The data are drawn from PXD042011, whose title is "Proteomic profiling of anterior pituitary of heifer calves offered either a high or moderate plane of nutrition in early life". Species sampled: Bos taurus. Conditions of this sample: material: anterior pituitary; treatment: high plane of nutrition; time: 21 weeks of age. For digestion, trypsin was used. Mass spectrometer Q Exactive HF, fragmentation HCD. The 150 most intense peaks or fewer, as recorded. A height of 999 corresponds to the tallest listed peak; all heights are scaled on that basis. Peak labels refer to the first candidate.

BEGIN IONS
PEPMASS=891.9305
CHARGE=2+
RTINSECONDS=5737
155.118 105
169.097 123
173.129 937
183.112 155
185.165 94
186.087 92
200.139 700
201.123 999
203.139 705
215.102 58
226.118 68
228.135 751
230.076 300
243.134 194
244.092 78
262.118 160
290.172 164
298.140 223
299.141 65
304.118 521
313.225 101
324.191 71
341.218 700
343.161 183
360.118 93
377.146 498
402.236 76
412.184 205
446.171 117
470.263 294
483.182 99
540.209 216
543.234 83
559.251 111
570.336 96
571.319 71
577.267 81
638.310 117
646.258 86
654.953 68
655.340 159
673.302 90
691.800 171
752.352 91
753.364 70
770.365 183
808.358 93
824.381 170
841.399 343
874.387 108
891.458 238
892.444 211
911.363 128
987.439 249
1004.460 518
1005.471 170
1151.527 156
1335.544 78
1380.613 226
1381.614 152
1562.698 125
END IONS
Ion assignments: 173.129 -> internal LS-CO; 183.112 -> internal LS-H2O; 186.087 -> internal GQ; 200.139 -> a2; 201.123 -> internal LS; 203.139 -> y2; 228.135 -> b2; 230.076 -> internal ND; 243.134 -> internal LE; 244.092 -> internal QD; 262.118 -> internal FN; 290.172 -> y3; 313.225 -> a3; 324.191 -> b3-NH3; 341.218 -> b3; 343.161 -> internal NDL; 377.146 -> internal FND; 470.263 -> b4; 540.209 -> internal YFND; 638.310 -> b6-NH3; 655.340 -> b6; 752.352 -> b7-H2O; 770.365 -> b7; 824.381 -> b8-NH3; 841.399 -> b8; 987.439 -> b9-NH3; 1004.460 -> b9; 1005.471 -> b9 iso1; 1151.527 -> b10; 1380.613 -> b12; 1381.614 -> b12 iso1; 1562.698 -> b14-H2O
Call: NLLEGQDAYFNDLSLA (confidence 99%)
Modified residues: none | Elemental formula: C79H119N19O28 | Monoisotopic mass: 1781.8472 Da | Share of listed intensity explained: 73% | Protein match: Keratin, type I cytoskeletal 19 (KRT19, P08728) | Residues: 381-396 | Species: Bos taurus